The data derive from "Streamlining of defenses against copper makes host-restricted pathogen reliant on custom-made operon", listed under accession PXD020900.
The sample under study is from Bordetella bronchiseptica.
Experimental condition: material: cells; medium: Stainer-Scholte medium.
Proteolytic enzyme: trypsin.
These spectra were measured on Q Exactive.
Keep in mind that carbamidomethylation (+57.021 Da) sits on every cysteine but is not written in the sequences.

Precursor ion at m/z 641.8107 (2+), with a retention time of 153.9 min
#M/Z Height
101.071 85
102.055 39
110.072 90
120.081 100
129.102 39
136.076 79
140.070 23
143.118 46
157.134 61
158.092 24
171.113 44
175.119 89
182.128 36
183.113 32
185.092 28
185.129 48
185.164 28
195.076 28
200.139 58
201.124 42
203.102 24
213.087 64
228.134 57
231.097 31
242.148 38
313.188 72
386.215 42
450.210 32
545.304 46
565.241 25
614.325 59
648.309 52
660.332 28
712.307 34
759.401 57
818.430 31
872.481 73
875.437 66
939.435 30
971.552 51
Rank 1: ETLGGLFDGAM[Oxidation]R (99%)
PTMs: oxidation on M11
Elemental formula: C54H87N15O19S
Calculated mass: 1281.6023 Da
Error: +3.5 ppm
Bond coverage: 6 of 11
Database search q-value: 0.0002
Neutral mass: 1281.607 Da
Labelled peaks:
  102.055 a1
  120.081 Imm-F
  158.092 y1-NH3
  175.119 y1
  203.102 a2
  213.087 b2-H2O
  228.134 int LGG
  231.097 b2
  386.215 y4-CH4SO
  450.210 y4
  565.241 y5
  648.309 y6-CH4SO
  712.307 y6
  875.437 y9-CH4SO
  939.435 y9